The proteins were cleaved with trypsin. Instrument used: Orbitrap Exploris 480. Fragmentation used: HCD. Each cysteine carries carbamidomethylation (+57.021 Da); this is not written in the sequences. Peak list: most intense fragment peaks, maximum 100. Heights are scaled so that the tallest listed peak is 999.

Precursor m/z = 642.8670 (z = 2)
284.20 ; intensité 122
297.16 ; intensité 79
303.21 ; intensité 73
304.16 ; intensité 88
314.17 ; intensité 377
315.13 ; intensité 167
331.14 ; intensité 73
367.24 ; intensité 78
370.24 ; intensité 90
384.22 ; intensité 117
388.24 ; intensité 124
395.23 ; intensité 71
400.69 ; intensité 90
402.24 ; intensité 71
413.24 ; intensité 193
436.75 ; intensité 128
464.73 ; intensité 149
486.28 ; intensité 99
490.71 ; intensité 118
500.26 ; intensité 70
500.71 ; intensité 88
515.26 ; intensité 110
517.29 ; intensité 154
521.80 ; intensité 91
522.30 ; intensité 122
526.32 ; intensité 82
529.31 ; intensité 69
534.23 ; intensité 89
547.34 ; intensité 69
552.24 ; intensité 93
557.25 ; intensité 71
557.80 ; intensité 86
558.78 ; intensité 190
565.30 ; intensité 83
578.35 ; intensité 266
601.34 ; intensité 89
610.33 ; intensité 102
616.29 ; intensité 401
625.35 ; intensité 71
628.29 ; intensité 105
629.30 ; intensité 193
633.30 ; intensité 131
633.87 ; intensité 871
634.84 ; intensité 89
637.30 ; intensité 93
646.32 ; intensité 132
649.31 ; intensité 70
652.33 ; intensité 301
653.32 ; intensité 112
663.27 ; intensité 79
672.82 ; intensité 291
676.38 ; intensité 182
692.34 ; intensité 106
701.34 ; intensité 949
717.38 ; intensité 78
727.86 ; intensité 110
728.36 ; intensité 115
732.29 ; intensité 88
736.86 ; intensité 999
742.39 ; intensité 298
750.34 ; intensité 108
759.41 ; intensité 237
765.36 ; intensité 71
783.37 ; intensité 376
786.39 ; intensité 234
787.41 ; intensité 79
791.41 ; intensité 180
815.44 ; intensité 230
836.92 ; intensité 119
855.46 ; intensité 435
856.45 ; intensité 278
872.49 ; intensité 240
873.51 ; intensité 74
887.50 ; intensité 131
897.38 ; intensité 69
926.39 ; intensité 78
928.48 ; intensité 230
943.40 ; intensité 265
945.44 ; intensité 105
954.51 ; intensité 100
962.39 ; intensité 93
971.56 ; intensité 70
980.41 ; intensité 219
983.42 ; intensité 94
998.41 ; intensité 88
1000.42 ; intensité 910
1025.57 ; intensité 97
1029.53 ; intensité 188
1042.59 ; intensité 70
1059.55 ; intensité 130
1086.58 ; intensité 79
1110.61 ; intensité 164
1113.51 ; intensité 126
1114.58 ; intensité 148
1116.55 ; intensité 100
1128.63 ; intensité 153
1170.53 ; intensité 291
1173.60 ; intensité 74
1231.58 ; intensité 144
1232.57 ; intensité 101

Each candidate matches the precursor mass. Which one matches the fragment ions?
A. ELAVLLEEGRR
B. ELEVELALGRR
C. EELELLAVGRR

A. The b and y ions that match come to 15 for A, 6 for B and 4 for C.

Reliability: 99%
Peak identities:
mz,ion
388.24,y3
517.29,y4
646.32,y5
759.41,y6
872.49,y7
436.75,y7^2+
971.56,y8
486.28,y8^2+
1042.59,y9
521.80,y9^2+
314.17,b3
413.24,b4
526.32,b5
954.51,b9
1110.61,b10
500.26,y4-17
629.30,y5-17
742.39,y6-17
855.46,y7-17
1025.57,y9-17
395.23,b4-18
633.87,parent-18^2+
284.20,internal LAV
Apparently also in the isolation window: VADTM(ox)ESFTVAGIDSTHDEMLRK (4+, m/z 643.05): y2 303.21, y4 547.34, b6 663.27, y5 676.38, y6 791.41, b9 998.41, y9 1116.55